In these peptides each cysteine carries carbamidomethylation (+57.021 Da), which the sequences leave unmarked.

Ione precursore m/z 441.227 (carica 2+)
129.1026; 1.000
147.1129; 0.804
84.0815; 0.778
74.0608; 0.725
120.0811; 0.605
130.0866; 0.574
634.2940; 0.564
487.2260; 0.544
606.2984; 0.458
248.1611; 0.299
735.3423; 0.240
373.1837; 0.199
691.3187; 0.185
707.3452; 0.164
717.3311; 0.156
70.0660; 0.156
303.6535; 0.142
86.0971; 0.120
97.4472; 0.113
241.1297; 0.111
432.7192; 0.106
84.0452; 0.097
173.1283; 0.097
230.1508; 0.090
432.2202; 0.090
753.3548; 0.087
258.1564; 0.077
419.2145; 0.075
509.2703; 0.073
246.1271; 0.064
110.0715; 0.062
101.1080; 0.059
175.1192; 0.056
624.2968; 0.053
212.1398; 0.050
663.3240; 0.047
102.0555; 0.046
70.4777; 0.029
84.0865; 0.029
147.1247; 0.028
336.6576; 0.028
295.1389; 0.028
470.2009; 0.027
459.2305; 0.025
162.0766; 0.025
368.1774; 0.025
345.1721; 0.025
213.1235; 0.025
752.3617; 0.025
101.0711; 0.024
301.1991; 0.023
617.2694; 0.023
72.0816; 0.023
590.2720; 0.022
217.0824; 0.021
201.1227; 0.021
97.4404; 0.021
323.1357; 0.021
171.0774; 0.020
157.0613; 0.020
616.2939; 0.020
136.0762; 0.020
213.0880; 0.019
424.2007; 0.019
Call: TRDNFTK (99%)
Modifications: none | Formula: C37H60N12O13 | Calculated monoisotopic mass: 880.4403 Da | Share of listed intensity explained: 80% | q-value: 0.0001 | Source protein: G protein-regulated inducer of neurite outgrowth 1 (Gprin1, Q3UNH4) | Protein's organism: Mus musculus | Residues the ladder does not order: T1-R2
Peaks accounted for: 147.1129: y1; 248.1611: y2; 509.2703: y4; 624.2968: y5; 258.1564: b2; 373.1837: b3; 487.2260: b4; 634.2940: b5; 735.3423: b6; 368.1774: b6^2; 129.1026: y1-18; 130.0866: y1-17; 230.1508: y2-18; 241.1297: b2-17; 470.2009: b4-17; 617.2694: b5-17; 717.3311: b6-18; 74.0608: a1; 459.2305: a4; 606.2984: a5; 707.3452: a6; 432.2202: precursor-18^2; 432.7192: precursor-17^2; 84.0815: imm. K-17; 101.1080: imm. K; 120.0811: imm. F

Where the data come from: The sample was prepared from Mus musculus. Sample conditions: material: whole brain lysate immunoprecipitate; treatment: anti-Gαo IP, GTPγS; dose: 100 µM nucleotide; extract: gel plug in-gel tryptic digest. enzyme=trypsin. Spectra from Q Exactive Plus, fragmentation method HCD.